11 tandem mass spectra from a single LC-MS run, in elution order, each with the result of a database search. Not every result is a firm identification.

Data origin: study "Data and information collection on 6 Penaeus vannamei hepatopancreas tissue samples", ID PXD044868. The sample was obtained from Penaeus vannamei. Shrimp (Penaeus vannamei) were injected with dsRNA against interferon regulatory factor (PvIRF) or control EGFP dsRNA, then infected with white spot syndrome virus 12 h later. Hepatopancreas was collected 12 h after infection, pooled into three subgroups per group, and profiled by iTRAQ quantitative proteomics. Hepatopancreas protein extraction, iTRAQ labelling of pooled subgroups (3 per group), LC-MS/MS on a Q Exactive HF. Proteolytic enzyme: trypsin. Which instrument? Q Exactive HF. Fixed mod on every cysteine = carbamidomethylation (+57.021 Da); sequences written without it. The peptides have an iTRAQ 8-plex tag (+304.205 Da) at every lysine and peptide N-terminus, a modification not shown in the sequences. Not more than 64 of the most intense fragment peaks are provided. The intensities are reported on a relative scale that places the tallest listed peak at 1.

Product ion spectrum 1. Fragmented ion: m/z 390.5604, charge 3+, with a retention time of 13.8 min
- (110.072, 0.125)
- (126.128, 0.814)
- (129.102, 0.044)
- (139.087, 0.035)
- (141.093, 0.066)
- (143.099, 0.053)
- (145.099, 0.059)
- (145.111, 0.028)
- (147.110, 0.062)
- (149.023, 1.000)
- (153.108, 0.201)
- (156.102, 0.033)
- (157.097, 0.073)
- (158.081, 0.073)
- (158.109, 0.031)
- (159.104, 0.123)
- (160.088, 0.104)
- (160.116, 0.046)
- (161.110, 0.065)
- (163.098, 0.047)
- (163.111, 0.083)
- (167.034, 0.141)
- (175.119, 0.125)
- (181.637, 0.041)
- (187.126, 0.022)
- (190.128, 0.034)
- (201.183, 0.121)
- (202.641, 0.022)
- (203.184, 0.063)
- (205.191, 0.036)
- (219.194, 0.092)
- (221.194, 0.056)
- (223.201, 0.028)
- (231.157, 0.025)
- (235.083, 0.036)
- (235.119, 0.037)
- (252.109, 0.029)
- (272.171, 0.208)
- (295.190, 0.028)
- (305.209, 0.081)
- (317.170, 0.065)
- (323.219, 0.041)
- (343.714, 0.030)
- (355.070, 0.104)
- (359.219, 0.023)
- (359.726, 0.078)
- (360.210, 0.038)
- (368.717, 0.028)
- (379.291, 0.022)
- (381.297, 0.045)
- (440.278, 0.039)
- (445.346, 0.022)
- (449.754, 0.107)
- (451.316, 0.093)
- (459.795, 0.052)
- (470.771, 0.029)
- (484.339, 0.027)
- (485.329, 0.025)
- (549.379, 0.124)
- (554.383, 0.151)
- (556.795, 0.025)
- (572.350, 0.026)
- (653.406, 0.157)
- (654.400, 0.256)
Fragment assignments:
y1	175.119
y2	272.171
b1(2+)	231.157
b2(2+)	295.190
b3(2+)	343.714
b5(2+)	449.754
b2-17	572.350
tag ion	305.209
Interpretation: RQPPDPR (outside chance, 15%); else QRPDPPR (outside chance, 15%)

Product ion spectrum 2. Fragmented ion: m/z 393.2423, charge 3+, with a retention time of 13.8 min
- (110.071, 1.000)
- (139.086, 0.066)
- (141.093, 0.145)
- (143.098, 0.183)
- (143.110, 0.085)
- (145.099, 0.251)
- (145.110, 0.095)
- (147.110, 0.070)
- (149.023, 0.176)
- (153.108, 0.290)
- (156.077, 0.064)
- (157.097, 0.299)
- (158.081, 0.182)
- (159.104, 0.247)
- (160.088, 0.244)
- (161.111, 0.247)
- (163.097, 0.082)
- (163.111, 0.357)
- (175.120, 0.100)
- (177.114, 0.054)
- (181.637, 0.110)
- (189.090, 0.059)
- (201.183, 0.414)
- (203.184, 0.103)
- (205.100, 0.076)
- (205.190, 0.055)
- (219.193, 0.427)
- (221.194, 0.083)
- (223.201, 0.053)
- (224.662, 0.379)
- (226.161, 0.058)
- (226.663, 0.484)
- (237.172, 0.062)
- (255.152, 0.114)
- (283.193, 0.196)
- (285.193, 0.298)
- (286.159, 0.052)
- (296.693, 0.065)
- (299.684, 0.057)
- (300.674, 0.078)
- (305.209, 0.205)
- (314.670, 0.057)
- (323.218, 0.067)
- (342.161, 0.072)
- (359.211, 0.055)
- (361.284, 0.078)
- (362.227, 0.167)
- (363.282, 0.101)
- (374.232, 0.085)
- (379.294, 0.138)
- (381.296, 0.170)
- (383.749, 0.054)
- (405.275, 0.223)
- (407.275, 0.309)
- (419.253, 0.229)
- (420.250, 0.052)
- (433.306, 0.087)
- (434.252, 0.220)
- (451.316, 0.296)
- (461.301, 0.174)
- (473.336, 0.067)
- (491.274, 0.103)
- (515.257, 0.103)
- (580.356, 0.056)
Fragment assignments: -
Interpretation: no peptide assigned

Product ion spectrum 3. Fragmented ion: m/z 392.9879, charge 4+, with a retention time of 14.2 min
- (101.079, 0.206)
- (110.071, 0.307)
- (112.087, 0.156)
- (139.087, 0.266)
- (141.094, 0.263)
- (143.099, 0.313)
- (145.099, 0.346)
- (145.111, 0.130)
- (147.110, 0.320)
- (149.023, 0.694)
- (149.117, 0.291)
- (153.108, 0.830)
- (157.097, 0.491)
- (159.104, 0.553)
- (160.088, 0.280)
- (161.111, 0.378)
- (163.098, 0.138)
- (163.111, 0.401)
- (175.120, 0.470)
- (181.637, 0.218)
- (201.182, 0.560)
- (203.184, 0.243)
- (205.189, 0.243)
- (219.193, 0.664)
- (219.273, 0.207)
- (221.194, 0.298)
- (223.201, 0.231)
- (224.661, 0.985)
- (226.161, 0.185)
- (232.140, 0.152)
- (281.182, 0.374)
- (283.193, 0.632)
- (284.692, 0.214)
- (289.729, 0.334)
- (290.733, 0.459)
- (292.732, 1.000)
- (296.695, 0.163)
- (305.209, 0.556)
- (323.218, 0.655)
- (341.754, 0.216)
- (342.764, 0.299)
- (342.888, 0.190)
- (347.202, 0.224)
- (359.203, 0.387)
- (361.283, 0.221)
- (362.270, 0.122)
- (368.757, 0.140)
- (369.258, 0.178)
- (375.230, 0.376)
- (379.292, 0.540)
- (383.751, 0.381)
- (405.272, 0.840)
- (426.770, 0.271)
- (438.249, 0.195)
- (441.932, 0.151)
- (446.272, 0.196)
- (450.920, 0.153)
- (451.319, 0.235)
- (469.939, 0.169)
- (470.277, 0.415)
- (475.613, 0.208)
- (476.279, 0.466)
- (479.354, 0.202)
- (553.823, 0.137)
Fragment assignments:
y1	175.120
y3	347.202
y4	446.272
y6(2+)	359.203
b1(2+)	369.258
b2(2+)	426.770
b4(3+)	375.230
b6(3+)	441.932
b4-17(2+)	553.823
Imm-R-17	112.087
Interpretation: KDRDVTAR (favoured, 75%)

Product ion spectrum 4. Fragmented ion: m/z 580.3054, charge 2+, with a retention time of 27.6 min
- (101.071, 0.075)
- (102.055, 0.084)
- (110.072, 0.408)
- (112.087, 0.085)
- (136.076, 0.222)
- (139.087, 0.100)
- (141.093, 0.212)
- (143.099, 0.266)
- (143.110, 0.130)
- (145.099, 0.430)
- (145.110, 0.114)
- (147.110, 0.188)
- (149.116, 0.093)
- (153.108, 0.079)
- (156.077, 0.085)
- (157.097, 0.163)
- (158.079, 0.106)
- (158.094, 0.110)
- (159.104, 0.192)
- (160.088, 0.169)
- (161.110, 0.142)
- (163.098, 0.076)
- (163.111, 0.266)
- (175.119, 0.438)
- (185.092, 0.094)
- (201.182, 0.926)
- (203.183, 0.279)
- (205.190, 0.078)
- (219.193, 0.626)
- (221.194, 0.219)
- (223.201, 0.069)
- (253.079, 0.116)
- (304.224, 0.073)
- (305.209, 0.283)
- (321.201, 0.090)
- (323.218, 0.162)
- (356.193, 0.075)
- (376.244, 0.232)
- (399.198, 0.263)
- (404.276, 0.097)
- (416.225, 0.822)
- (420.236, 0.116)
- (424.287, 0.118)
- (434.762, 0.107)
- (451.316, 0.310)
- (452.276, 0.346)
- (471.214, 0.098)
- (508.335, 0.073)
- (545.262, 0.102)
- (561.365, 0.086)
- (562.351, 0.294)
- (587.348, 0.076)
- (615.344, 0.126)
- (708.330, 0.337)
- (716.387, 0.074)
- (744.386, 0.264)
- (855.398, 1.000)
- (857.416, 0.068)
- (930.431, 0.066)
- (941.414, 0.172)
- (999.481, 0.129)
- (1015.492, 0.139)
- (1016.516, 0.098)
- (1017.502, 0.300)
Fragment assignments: -
Interpretation: no reliable match

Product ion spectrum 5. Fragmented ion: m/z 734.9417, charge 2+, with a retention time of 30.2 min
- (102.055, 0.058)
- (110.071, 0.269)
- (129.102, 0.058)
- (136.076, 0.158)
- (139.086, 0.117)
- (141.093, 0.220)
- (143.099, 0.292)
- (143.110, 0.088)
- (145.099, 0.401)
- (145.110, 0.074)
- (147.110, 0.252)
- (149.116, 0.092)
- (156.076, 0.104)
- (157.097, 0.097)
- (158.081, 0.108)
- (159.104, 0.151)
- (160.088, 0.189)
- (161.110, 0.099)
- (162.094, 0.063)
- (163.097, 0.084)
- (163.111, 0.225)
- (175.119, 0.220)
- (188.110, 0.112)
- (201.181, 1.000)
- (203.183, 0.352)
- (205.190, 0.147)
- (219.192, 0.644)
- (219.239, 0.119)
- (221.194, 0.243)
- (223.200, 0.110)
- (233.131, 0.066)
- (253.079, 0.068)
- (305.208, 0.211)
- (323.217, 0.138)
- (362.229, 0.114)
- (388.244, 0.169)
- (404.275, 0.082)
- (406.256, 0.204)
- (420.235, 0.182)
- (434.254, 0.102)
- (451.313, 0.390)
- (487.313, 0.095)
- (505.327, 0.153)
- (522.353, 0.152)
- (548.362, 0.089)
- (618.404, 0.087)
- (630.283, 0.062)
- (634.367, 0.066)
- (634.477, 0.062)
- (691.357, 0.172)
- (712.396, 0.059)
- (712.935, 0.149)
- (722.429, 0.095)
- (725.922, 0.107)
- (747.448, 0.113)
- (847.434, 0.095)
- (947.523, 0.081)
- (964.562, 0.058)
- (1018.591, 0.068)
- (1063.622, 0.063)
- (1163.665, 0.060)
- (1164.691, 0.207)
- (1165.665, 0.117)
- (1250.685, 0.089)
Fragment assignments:
y1	451.313
y2	522.353
y4	722.429
y6	964.562
y7	1063.622
b1	406.256
b2	505.327
b3	618.404
b4	747.448
b6	947.523
y3-17	634.367
b2-18	487.313
precursor-18(2+)	725.922
Imm-E	102.055
tag ion	305.208
Interpretation: TVLEAEAK (favoured, 80%)

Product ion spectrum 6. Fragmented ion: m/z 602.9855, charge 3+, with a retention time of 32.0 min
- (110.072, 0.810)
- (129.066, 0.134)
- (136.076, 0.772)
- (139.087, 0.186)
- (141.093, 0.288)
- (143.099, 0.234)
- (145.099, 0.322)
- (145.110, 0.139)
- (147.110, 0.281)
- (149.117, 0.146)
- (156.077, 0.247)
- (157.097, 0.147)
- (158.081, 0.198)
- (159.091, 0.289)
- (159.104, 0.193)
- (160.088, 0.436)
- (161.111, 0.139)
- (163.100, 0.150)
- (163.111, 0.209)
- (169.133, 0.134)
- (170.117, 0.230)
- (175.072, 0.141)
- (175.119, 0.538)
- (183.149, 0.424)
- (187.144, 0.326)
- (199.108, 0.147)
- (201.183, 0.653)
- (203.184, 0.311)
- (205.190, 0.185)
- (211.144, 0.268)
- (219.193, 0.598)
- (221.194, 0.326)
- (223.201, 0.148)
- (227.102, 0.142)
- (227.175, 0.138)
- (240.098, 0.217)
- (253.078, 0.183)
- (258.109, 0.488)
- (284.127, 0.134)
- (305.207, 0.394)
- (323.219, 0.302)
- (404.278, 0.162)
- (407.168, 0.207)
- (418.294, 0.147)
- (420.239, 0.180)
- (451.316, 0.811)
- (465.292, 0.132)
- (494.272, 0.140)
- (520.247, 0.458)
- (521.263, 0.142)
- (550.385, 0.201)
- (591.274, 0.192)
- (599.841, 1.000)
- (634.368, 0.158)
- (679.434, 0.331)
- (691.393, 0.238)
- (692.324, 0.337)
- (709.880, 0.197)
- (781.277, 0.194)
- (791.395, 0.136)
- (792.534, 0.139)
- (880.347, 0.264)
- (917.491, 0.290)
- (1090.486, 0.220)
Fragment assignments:
y1	175.119
y5	520.247
y6	591.274
y7	692.324
y8	791.395
b1	420.239
b3	634.368
b4	691.393
b6	917.491
Interpretation: DTLGPEVVTAGSSNR (probable, 90%)
Modified residues: only the fixed ones | Elemental formula: C68[13C]7H127N22[15N]O28 | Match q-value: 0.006 | Stretches of unproven order: T2-L3, P5-E6, G11-N14

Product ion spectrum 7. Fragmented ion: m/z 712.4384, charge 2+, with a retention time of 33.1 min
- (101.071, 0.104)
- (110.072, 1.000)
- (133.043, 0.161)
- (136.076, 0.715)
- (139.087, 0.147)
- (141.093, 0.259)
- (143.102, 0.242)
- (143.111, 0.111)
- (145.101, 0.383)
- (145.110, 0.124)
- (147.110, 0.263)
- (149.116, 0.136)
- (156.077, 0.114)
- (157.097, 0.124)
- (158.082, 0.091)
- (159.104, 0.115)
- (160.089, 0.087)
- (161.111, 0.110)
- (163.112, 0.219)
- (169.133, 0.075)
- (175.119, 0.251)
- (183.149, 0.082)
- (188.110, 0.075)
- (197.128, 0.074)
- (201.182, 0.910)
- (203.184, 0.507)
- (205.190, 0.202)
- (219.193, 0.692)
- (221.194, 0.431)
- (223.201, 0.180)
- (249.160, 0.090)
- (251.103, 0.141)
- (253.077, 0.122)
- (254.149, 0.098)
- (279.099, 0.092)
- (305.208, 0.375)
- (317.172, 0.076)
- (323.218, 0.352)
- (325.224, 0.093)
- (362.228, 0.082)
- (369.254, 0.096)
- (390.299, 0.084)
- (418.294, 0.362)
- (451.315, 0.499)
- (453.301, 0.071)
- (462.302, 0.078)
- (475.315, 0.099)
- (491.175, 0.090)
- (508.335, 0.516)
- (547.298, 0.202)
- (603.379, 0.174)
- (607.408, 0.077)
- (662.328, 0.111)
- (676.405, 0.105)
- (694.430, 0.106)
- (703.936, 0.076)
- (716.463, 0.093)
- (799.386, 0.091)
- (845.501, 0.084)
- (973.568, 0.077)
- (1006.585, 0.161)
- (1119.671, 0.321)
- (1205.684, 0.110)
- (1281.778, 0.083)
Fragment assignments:
y1	451.315
y6	1006.585
b1	418.294
b2	475.315
b3	603.379
b4	716.463
b5	845.501
b6	973.568
a1	390.299
precursor-17(2+)	703.936
Imm-Q	101.071
Interpretation: LGQLEQK (favoured, 70%)

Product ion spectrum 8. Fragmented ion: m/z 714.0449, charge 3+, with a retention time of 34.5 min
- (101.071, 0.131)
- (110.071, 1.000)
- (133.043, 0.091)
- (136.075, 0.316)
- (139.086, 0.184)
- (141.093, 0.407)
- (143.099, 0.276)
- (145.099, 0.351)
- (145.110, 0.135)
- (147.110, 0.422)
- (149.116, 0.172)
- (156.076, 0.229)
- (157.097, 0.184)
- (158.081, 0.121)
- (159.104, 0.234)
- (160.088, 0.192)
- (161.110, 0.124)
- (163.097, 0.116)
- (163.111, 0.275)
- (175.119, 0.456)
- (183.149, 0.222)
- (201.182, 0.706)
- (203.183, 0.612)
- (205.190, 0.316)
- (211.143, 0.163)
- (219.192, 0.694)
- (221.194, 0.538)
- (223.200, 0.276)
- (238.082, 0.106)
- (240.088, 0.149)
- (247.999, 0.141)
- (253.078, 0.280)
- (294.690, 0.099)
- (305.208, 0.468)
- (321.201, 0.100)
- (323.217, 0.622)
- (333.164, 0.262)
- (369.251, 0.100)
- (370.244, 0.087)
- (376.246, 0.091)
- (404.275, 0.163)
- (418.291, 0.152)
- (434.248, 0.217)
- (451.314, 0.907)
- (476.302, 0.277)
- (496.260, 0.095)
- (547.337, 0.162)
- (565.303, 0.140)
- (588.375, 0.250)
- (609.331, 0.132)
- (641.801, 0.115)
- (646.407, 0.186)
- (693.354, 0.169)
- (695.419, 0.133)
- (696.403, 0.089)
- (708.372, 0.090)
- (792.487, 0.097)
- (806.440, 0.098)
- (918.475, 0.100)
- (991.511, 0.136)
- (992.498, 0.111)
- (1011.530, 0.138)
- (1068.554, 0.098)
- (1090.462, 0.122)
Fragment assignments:
y1	451.314
y2	588.375
y2(2+)	294.690
y7(2+)	565.303
b1	434.248
b2	547.337
b3	646.407
b6	1011.530
b7	1068.554
precursor-17(3+)	708.372
Imm-H	110.071
Imm-C(cam)	133.043
Imm-Y	136.075
Interpretation: ELVSYDGPCNLHK (favoured, 65%)

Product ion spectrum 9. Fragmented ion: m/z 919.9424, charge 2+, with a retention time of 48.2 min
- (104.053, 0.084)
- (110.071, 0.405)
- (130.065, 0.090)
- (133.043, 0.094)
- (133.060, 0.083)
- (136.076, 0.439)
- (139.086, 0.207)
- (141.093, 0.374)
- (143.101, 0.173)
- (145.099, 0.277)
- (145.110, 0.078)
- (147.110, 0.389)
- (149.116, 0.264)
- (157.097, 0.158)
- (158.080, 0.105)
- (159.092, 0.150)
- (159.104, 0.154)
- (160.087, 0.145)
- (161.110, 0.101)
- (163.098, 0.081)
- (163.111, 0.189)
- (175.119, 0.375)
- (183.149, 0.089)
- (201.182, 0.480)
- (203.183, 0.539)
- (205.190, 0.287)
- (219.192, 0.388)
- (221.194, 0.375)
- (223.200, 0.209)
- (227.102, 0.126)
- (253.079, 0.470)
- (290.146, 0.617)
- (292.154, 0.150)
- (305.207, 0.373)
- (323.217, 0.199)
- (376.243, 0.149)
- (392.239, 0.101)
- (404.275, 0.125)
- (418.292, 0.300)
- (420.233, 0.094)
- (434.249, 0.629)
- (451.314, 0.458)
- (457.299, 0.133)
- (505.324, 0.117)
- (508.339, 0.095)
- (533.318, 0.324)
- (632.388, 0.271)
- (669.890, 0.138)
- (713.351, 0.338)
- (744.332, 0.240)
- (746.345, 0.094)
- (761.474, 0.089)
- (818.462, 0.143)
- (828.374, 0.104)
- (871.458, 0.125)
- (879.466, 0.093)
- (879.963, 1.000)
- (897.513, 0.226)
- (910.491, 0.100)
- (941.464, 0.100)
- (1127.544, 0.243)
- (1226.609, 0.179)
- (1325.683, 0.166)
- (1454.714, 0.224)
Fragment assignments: -
Interpretation: none found

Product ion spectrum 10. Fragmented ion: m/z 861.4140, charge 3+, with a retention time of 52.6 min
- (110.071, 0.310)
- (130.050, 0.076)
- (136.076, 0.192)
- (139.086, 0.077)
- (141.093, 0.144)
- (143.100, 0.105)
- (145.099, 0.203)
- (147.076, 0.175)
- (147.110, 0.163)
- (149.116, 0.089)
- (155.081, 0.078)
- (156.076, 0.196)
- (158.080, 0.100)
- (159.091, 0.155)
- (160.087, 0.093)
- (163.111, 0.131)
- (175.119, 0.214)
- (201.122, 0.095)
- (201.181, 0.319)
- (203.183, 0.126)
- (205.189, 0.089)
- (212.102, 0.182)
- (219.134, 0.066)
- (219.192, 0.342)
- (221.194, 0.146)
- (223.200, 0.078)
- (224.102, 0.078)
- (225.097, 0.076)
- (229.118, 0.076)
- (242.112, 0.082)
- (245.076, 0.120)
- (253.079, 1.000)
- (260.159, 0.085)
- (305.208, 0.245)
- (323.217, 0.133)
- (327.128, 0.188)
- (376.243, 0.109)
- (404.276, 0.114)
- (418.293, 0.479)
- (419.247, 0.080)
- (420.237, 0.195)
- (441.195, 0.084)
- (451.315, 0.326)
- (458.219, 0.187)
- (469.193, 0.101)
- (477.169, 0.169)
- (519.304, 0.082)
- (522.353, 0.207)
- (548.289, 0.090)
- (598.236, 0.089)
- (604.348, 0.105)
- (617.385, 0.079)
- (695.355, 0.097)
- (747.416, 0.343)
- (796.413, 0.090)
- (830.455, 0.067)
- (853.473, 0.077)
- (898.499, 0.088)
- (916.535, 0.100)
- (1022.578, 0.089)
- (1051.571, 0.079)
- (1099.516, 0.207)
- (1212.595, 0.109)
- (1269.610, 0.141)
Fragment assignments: -
Interpretation: no confident match

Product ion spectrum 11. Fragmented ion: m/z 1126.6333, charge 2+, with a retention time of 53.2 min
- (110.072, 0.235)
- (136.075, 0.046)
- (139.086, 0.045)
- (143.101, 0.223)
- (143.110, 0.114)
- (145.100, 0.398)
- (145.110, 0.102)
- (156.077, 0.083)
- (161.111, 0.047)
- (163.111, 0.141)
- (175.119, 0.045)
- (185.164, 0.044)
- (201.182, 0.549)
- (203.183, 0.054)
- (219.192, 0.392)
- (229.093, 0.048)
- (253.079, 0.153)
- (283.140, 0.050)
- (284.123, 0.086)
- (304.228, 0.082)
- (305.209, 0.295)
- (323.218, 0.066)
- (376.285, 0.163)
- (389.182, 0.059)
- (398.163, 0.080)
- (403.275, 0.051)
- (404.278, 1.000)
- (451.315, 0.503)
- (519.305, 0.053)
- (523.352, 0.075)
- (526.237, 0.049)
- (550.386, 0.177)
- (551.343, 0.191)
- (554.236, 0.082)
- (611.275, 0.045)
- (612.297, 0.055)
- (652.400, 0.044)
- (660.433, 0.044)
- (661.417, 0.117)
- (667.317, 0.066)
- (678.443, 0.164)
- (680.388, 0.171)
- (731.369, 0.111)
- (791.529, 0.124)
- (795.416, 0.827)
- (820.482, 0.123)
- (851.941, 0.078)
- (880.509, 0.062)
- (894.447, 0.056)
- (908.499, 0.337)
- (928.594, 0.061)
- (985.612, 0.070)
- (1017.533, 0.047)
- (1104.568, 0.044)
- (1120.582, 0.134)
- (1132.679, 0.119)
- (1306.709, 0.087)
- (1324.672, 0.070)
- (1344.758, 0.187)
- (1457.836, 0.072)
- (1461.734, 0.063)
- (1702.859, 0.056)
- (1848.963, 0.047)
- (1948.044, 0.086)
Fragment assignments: -
Interpretation: unassigned
Several fragments fit a peptide of similar m/z: VFEDLPNFGHIQVK [z=2] - y1 451.315, y2 550.386, y3 678.443, b3 680.388, y4 791.529, b4 795.416, b5 908.499, y5 928.594, y6 985.612, y7 1132.679